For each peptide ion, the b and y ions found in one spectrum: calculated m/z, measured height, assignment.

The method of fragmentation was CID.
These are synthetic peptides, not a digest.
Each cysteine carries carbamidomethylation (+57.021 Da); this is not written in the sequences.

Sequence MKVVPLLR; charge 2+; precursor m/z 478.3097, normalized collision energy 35
824.572 / 4 "y7"
781.500 / 1 "b7"
696.477 / 100 "y6"
668.416 / 1 "b6"
597.408 / 41 "y5"
555.332 / 1 "b5"
498.340 / 38 "y4"
458.280 / 20 "b4"
412.789 / 12 "y7^2+"
401.287 / 1 "y3"
391.254 / 1 "b7^2+"
359.211 / 19 "b3"
348.742 / 1 "y6^2+"
288.203 / 1 "y2"
260.143 / 27 "b2"
249.674 / 1 "y4^2+"
175.119 / 1 "y1"

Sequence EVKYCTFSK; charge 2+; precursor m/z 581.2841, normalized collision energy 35
1032.518 / 1 "y8"
1015.455 / 7 "b8"
933.450 / 16 "y7"
928.423 / 3 "b7"
805.355 / 74 "y6"
781.355 / 1 "b6"
680.307 / 2 "b5"
642.292 / 37 "y5"
520.277 / 5 "b4"
516.763 / 100 "y8^2+"
482.261 / 9 "y4"
467.229 / 67 "y7^2+"
403.181 / 1 "y6^2+"
391.181 / 1 "b6^2+"
381.213 / 6 "y3"
357.213 / 2 "b3"
340.657 / 1 "b5^2+"
321.649 / 1 "y5^2+"
234.145 / 7 "y2"
229.118 / 2 "b2"

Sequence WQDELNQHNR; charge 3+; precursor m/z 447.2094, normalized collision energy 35
914.400 / 1 "b7"
910.449 / 1 "y7"
786.342 / 1 "b6"
781.406 / 1 "y6"
672.299 / 1 "b5"
668.322 / 2 "y5"
583.255 / 1 "b9^2+"
577.271 / 40 "y9^2+"
554.279 / 4 "y4"
526.233 / 2 "b8^2+"
513.242 / 100 "y8^2+"
455.728 / 11 "y7^2+"
430.172 / 26 "b3"
426.221 / 21 "y3"
391.207 / 15 "y6^2+"
334.665 / 14 "y5^2+"
315.145 / 17 "b2"
289.162 / 6 "y2"
277.643 / 2 "y4^2+"
213.614 / 2 "y3^2+"
175.119 / 2 "y1"
145.085 / 1 "y2^2+"